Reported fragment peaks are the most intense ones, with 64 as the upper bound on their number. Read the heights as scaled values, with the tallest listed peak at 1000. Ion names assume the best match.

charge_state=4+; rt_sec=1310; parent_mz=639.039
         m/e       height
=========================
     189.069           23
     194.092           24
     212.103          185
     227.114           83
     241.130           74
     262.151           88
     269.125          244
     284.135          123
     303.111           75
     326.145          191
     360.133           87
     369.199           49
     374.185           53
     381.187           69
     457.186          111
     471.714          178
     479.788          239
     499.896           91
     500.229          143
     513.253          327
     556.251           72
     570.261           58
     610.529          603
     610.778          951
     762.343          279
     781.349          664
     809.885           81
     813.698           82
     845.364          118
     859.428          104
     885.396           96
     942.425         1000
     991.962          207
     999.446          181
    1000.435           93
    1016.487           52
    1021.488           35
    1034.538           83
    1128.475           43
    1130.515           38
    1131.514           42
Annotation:
ion	m/z
internal GM	189.069
b3-H2O	194.092
b3	212.103
a4	241.130
b4	269.125
internal GGGM	303.111
b5	326.145
y3	369.199
internal PGGGGM	457.186
y10^2	471.714
y11^2	500.229
y5	513.253
b20^3	570.261
y27^4	610.529
y27^4 13C	610.778
y25^3	762.343
y26^3	781.349
y27^3	813.698
y9	845.364
y18^2	885.396
y10	942.425
y21^2	991.962
y11	999.446
y12	1128.475
Hits:
#1 GGPGGGGMVGGGGHRPHEGPGGSMGSGHR - 90%
Elemental formula: C101H157N41O34S2
Explained intensity: 80%
Bonds covered: 12 of 28
Protein match: Serine/threonine-protein phosphatase 1 regulatory subunit 10 (Ppp1r10, Q80W00)
Protein positions: 738-766
Taxon: Mus musculus
Observed mass: 2552.127 Da
Order taken from the database: G6-M8, V9-G11, G12-H17, G21-M24, G25-S26, G27-R29

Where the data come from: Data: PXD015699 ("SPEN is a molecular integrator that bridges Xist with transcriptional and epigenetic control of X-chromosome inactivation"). This one is from Mus musculus. Sample conditions: material: nuclear extract; extract: GFP-trap immunoprecipitate. Proteins were proteolysed with trypsin. Run on Q Exactive HF-X, fragmented with HCD.